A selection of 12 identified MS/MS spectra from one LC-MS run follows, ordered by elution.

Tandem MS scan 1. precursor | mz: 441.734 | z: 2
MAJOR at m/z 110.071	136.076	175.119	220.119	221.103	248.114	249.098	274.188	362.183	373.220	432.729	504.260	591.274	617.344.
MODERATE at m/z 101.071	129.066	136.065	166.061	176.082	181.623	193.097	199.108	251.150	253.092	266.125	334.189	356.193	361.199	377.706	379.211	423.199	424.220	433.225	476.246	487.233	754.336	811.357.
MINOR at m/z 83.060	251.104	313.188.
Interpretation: QHLMPTR - 99%
Peak labels: 175.119 (y1+), 373.220 (y3+), 504.260 (y4+), 617.344 (y5+), 377.706 (y6++), 266.125 (b2+), 379.211 (b3+), 356.193 (y3-NH3+), 487.233 (y4-NH3+), 248.114 (b2-H2O+), 249.098 (b2-NH3+), 361.199 (b3-H2O+), 362.183 (b3-NH3+), 101.071 (a1+), 432.729 (parent-H2O++), 433.225 (parent-NH3++), 199.108 (PT internal), 251.150 (HL internal), 110.071 (imm(H))

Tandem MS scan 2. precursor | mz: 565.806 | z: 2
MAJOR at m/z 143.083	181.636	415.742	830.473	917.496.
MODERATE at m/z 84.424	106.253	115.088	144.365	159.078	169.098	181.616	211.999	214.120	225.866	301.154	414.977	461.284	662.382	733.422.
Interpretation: AAASPAVETSVK - 90%
Peak labels: 662.382 (y6+), 733.422 (y7+), 830.473 (y8+), 415.742 (y8++), 917.496 (y9+), 143.083 (b2+), 214.120 (b3+), 301.154 (b4+), 115.088 (a2+), 159.078 (AS internal), 169.098 (PA internal)

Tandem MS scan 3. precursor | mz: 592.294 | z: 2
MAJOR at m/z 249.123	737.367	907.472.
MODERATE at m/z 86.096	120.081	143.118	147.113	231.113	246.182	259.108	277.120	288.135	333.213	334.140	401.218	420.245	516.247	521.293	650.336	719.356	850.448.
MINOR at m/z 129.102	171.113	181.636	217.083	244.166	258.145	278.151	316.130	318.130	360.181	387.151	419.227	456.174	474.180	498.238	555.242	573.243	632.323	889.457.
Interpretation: EFGLSETSSVK - 99%
Peak labels: 147.113 (y1+), 246.182 (y2+), 333.213 (y3+), 420.245 (y4+), 521.293 (y5+), 650.336 (y6+), 737.367 (y7+), 850.448 (y8+), 907.472 (y9+), 277.120 (b2+), 334.140 (b3+), 129.102 (y1-H2O+), 632.323 (y6-H2O+), 719.356 (y7-H2O+), 360.181 (y7-H2O++), 889.457 (y9-H2O+), 259.108 (b2-H2O+), 316.130 (b3-H2O+), 516.247 (b5-H2O+), 249.123 (a2+), 143.118 (GL-CO internal), 171.113 (GL internal), 217.083 (SE internal), 258.145 (GLS internal), 318.130 (SET internal), 86.096 (imm(L/I)), 120.081 (imm(F))

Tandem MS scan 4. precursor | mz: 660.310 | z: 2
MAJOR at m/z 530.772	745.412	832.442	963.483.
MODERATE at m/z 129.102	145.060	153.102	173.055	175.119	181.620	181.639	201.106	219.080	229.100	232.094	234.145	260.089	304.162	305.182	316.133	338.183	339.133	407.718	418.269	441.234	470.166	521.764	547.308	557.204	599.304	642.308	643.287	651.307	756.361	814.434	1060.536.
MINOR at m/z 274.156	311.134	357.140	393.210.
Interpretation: N(deam)GSPMSPTEIASK - 99%
Peak labels: 234.145 (y2+), 305.182 (y3+), 418.269 (y4+), 547.308 (y5+), 745.412 (y7+), 832.442 (y8+), 963.483 (y9+), 1060.536 (y10+), 530.772 (y10++), 173.055 (b2+), 260.089 (b3+), 357.140 (b4+), 129.102 (y1-H2O+), 814.434 (y8-H2O+), 407.718 (y8-H2O++), 521.764 (y10-H2O++), 339.133 (b4-H2O+), 470.166 (b5-H2O+), 557.204 (b6-H2O+), 145.060 (a2+), 232.094 (a3+), 651.307 (parent-H2O++), 201.106 (PM-CO internal), 219.080 (MS internal), 229.100 (PM internal), 316.133 (SPM internal), 441.234 (PTEI internal), 599.304 (PTEIAS internal)

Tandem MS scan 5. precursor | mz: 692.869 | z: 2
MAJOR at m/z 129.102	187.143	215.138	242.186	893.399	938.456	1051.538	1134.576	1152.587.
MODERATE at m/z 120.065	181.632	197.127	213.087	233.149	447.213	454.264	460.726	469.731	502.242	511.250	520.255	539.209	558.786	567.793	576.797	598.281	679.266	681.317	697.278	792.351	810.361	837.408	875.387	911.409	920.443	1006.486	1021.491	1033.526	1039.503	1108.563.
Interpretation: IKPDPDNGTITIT - 99%
Peak labels: 120.065 (y1+), 233.149 (y2+), 242.186 (b2+), 454.264 (b4+), 837.408 (b8+), 938.456 (b9+), 469.731 (b9++), 1051.538 (b10+), 1152.587 (b11+), 576.797 (b11++), 215.138 (y2-H2O+), 920.443 (b9-H2O+), 460.726 (b9-H2O++), 1033.526 (b10-H2O+), 1134.576 (b11-H2O+), 567.793 (b11-H2O++), 213.087 (PD internal), 539.209 (PDPDN internal), 598.281 (PDNGTI internal)

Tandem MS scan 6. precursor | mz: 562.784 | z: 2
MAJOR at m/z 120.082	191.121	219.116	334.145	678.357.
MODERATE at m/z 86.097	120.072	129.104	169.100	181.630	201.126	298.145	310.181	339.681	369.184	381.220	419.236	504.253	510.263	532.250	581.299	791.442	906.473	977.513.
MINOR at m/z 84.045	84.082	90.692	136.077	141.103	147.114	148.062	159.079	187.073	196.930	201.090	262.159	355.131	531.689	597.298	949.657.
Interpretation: FADIPAEAYK - 99%
Peak labels: 147.114 (y1+), 310.181 (y2+), 381.220 (y3+), 510.263 (y4+), 581.299 (y5+), 678.357 (y6+), 339.681 (y6++), 791.442 (y7+), 906.473 (y8+), 977.513 (y9+), 219.116 (b2+), 334.145 (b3+), 129.104 (y1-H2O+), 191.121 (a2+), 141.103 (PA-CO internal), 159.079 (AD-CO internal), 169.100 (PA internal), 187.073 (AD internal), 201.090 (AE internal), 298.145 (PAE internal), 369.184 (PAEA internal), 532.250 (PAEAY internal), 84.045 (imm(E-H2O)), 84.082 (imm(K-NH3)), 86.097 (imm(L/I)), 120.082 (imm(F)), 136.077 (imm(Y))

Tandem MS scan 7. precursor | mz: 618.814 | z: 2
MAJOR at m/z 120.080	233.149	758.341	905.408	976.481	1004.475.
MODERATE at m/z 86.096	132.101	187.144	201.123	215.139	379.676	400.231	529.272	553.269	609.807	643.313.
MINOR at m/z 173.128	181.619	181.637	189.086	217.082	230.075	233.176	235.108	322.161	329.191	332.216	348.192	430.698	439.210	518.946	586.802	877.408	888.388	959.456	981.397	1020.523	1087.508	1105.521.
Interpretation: RTAAENDFVTL - 99%
Peak labels: 132.101 (y1+), 233.149 (y2+), 332.216 (y3+), 329.191 (b3+), 400.231 (b4+), 529.272 (b5+), 643.313 (b6+), 322.161 (b6++), 758.341 (b7+), 379.676 (b7++), 905.408 (b8+), 1004.475 (b9+), 1105.521 (b10+), 553.269 (b10++), 215.139 (y2-H2O+), 888.388 (b8-NH3+), 1087.508 (b10-H2O+), 877.408 (a8+), 976.481 (a9+), 609.807 (parent-H2O++), 173.128 (VT-CO internal), 201.123 (VT internal), 230.075 (ND internal), 348.192 (FVT internal), 86.096 (imm(L/I)), 120.080 (imm(F))

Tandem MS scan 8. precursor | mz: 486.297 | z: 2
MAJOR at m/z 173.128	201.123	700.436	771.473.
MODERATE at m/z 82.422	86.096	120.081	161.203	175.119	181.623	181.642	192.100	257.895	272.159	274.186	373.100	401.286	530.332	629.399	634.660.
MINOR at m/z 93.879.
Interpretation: SLAAVELLR - 99%
Peak labels: 175.119 (y1+), 401.286 (y3+), 530.332 (y4+), 629.399 (y5+), 700.436 (y6+), 771.473 (y7+), 201.123 (b2+), 272.159 (b3+), 173.128 (a2+), 86.096 (imm(L/I))

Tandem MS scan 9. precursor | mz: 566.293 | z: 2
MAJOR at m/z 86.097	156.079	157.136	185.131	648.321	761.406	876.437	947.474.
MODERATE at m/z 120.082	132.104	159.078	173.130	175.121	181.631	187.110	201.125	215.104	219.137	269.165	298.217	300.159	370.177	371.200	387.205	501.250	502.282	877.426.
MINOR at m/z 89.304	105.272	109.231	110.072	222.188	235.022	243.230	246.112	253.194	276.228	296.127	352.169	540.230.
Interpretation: AIADLFNPDR - 99%
Peak labels: 175.121 (y1+), 387.205 (y3+), 501.250 (y4+), 648.321 (y5+), 761.406 (y6+), 876.437 (y7+), 947.474 (y8+), 185.131 (b2+), 371.200 (b4+), 370.177 (y3-NH3+), 157.136 (a2+), 300.159 (IAD internal), 86.097 (imm(L/I)), 120.082 (imm(F))

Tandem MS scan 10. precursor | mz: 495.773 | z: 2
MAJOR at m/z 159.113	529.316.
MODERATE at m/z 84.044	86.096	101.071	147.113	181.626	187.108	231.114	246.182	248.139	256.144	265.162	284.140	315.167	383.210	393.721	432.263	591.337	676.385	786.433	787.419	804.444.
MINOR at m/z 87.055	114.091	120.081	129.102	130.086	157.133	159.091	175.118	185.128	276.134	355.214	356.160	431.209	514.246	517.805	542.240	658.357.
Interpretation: SVQFPWVK - 99%
Peak labels: 147.113 (y1+), 246.182 (y2+), 432.263 (y3+), 529.316 (y4+), 265.162 (y4++), 676.385 (y5+), 804.444 (y6+), 187.108 (b2+), 315.167 (b3+), 129.102 (y1-H2O+), 130.086 (y1-NH3+), 787.419 (y6-NH3+), 159.113 (a2+), 248.139 (QF-CO internal), 256.144 (PW-CO internal), 276.134 (QF internal), 284.140 (PW internal), 383.210 (PWV internal), 431.209 (FPW internal), 84.044 (imm(Q-NH3)), 101.071 (imm(Q)), 120.081 (imm(F)), 159.091 (imm(W))

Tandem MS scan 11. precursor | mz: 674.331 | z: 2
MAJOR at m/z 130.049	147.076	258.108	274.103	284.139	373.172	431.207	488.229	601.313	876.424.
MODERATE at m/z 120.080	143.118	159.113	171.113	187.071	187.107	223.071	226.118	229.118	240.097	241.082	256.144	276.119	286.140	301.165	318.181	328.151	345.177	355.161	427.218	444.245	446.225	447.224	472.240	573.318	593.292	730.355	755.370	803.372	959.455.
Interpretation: VSGEVPWFGIEQ - 99%
Peak labels: 147.076 (y1+), 276.119 (y2+), 446.225 (y4+), 593.292 (y5+), 876.424 (y7+), 187.107 (b2+), 373.172 (b4+), 472.240 (b5+), 755.370 (b7+), 959.455 (b9+), 130.049 (y1-NH3+), 258.108 (y2-H2O+), 226.118 (b3-H2O+), 355.161 (b4-H2O+), 159.113 (a2+), 345.177 (a4+), 444.245 (a5+), 143.118 (GI-CO internal), 171.113 (GI internal), 187.071 (GE internal), 229.118 (EV internal), 256.144 (PW-CO internal), 274.103 (SGE internal), 284.139 (PW internal), 286.140 (GEV internal), 318.181 (FGI internal), 431.207 (PWF internal), 447.224 (FGIE internal), 488.229 (PWFG internal), 601.313 (PWFGI internal), 730.355 (PWFGIE internal), 120.080 (imm(F))

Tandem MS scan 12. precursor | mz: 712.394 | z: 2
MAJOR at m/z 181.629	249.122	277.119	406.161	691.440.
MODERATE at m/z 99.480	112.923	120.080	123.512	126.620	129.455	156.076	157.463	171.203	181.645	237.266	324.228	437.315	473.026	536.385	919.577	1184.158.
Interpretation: FEEVEVPLLIVH - 85%
Peak labels: 156.076 (y1+), 691.440 (y6+), 919.577 (y8+), 277.119 (b2+), 406.161 (b3+), 249.122 (a2+), 324.228 (PLL internal), 437.315 (PLLI internal), 120.080 (imm(F))

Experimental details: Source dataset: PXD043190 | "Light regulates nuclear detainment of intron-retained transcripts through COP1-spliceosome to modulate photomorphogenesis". The biological source of the sample is Arabidopsis thaliana. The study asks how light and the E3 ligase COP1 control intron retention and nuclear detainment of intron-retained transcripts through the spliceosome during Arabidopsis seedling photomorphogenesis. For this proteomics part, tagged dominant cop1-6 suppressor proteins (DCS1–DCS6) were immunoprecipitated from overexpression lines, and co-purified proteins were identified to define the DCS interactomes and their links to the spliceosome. The sample: genotype: DCS1 overexpression (YFP tag); treatment: immunoprecipitation bait DCS1 (YFP tag). Protease used: trypsin. The instrument was Orbitrap Fusion, and the fragmentation method was HCD.